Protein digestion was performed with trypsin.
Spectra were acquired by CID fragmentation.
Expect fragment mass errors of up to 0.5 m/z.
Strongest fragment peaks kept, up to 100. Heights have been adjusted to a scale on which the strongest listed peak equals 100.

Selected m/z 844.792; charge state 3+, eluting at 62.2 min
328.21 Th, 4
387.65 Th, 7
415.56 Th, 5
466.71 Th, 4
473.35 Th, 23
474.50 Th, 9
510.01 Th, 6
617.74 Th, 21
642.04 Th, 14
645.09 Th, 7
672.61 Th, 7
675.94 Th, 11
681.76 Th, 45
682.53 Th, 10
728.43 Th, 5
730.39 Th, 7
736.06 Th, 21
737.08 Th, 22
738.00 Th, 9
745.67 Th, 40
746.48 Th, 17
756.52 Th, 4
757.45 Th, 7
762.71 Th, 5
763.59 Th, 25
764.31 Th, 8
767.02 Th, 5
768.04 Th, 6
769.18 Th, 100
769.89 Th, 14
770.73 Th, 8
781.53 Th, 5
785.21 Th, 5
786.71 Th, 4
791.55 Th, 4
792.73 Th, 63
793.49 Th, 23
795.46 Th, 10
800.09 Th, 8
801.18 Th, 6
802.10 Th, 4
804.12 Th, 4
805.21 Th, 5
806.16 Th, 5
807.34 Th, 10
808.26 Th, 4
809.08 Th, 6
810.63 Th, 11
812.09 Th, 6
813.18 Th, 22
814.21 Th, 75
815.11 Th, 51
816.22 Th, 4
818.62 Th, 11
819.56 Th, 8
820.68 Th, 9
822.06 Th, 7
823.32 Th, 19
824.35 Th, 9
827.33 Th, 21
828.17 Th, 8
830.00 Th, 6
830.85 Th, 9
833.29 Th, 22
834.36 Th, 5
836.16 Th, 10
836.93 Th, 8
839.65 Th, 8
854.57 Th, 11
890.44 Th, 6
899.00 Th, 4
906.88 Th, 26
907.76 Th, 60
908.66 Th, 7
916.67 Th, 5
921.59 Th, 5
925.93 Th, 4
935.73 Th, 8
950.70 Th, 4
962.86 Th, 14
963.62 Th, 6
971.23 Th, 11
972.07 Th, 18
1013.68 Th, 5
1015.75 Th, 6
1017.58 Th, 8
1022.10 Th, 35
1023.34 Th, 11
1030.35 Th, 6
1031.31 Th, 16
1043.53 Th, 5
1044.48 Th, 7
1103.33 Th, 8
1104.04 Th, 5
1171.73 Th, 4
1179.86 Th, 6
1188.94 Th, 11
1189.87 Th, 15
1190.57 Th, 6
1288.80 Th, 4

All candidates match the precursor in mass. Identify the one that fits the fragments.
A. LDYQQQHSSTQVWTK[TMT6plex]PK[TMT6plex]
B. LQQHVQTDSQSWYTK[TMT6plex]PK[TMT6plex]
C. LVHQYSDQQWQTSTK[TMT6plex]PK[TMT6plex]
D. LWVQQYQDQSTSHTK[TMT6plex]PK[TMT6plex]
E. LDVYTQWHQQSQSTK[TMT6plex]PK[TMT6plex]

Best fit: E
Number of matched b and y ions: 10 for A, 10 for B, 11 for C, 11 for D and 18 for E.

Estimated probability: 0.98
Peaks accounted for: 328.21: b3; 473.35: y2; 474.50: y2 iso1; 681.76: y8²⁺ or y13³⁺; 736.06: y14³⁺; 745.67: y9²⁺; 769.18: y15³⁺; 792.73: b13-H2O²⁺ or b13-NH3²⁺; 807.34: y16³⁺; 814.21: y10²⁺; 906.88: y11²⁺; 971.23: y12²⁺; 1043.53: b8; 1103.33: y14²⁺; 1171.73: b9